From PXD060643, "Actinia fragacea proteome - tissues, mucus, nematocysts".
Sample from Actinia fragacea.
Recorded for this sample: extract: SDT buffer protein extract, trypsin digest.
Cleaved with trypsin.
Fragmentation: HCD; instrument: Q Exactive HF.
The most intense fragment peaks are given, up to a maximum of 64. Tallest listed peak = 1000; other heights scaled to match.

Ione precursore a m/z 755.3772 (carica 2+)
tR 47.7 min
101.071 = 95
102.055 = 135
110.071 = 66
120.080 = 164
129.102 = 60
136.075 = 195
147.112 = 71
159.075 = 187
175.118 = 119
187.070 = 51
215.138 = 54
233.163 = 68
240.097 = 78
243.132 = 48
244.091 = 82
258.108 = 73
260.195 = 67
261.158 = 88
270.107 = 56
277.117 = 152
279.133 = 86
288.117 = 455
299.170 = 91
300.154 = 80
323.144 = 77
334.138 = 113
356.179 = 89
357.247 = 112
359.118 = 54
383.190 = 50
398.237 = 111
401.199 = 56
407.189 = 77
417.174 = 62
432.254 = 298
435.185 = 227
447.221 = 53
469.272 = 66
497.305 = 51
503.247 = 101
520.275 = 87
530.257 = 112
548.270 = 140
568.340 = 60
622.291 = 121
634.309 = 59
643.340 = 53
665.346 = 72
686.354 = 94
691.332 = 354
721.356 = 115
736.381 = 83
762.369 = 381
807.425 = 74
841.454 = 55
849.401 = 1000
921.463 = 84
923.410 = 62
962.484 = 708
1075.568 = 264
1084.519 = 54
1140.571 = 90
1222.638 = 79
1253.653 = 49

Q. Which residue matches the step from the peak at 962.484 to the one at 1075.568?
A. Gap: 113.084 | Match: leucine or isoleucine (L/I) | Residue mass: 113.084

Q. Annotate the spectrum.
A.
  849.401 y9
  962.484 y10
  288.117 b3
  762.369 y8
  691.332 y7
  432.254 y4
  1075.568 y11
  435.185 b4
  159.075 b2
  120.080 F immonium
  277.117 int. EF
  548.270 b5
  102.055 E immonium
  175.118 y1
  334.138 int. GEF
  530.257 b5-H2O
  261.158 int. FL
  520.275 a5
  1222.638 y12
  407.189 a4
  233.163 int. FL-CO
  417.174 b4-H2O
  634.309 y6
  270.107 b3-H2O
  643.340 b6-H2O
  447.221 int. GEFL
  187.070 int. GE

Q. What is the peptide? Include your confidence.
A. TGEFLLSAGSDGTVR (prob. 0.99)

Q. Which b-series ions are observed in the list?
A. b2, b3, b4 and b5.

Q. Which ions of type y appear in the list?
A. y1, y4, y6, y7, y8, y9, y10, y11 and y12.

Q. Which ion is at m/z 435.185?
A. m/z 435.185 is due to b4, that is, the first 4 residues (TGEF), charge 1+.